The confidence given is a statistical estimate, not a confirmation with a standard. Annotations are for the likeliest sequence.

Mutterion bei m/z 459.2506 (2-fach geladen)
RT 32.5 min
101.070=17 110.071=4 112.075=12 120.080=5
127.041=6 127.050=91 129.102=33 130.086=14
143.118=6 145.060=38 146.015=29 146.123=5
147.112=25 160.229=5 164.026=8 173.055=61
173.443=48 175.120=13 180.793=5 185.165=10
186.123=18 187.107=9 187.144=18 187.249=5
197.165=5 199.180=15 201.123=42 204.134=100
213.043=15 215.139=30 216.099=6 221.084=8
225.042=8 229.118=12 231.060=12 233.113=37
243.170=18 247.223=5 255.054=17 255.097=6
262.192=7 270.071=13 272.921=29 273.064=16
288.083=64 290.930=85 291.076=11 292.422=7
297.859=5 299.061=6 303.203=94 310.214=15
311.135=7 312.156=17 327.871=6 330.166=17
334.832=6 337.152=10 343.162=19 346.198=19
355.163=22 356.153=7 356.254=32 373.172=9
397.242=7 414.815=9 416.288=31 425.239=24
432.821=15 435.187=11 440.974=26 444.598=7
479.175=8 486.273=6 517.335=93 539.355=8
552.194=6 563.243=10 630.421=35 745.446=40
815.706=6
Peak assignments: 147.112 is y1 +K, 204.134 is y2 +G, 303.203 is y3 +V, 416.288 is y4 +I, 517.335 is y5 +T, 630.421 is y6 +L, 745.446 is y7 +D, 173.055 is b2 +GD, 288.083 is b3 +D, 129.102 is y1-18, 130.086 is y1-17, 186.123 is y2-18, 187.107 is y2-17, 270.071 is b3-18, 145.060 is a2, 312.156 is int DLT-18, 330.166 is int DLT
Likeliest peptide: GDDLTIVGK
Certainty: very strong
PTMs: none; Theoretical neutral mass: 916.4866 Da; Precursor mass error: +0.1 ppm; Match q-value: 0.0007; Taxon: Saccharomyces cerevisiae; Precursor neutral mass: 916.487 Da; Order taken from the database: G1-D2

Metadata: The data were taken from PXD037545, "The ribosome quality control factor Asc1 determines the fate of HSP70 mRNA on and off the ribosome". The specimen is from Saccharomyces cerevisiae. Asc1-3xFLAG yeast in YPD at 25°C, heat shocked 1 h at 42°C; glass-bead lysis; anti-FLAG M2 bead IP; in-gel trypsin digest; C18 nanoLC with 2-35% acetonitrile gradient; Orbitrap Fusion MS/MS. For digestion, trypsin was used. The instrument in this experiment was Orbitrap Fusion.